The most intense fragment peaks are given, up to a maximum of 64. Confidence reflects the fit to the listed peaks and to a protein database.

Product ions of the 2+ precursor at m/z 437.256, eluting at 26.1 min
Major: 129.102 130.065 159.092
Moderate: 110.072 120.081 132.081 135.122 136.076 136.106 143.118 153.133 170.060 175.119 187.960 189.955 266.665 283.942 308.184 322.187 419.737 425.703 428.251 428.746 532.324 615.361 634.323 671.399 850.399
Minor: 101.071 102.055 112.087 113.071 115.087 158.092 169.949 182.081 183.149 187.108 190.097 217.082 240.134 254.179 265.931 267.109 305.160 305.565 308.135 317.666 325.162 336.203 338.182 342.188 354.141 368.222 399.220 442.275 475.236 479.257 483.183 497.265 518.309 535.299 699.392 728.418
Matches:
- QGRPLFR, probability 80%
Matched peaks: {"175.119": "y1+", "322.187": "y2+", "532.324": "y4+", "266.665": "y4++", "342.188": "b3+", "699.392": "b6+", "305.160": "y2-NH3+", "671.399": "y5-NH3+", "336.203": "y5-NH3++", "728.418": "y6-NH3+", "325.162": "b3-NH3+", "535.299": "b5-NH3+", "101.071": "a1+", "158.092": "a2+", "428.251": "p-H2O++", "428.746": "p-NH3++", "112.087": "immonium R-NH3", "120.081": "immonium F"}

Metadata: This sample is of Mus musculus origin. Experimental condition: treatment: pulsed SILAC heavy lysine diet. Digestion of the proteins employed trypsin. Acquired with HCD fragmentation.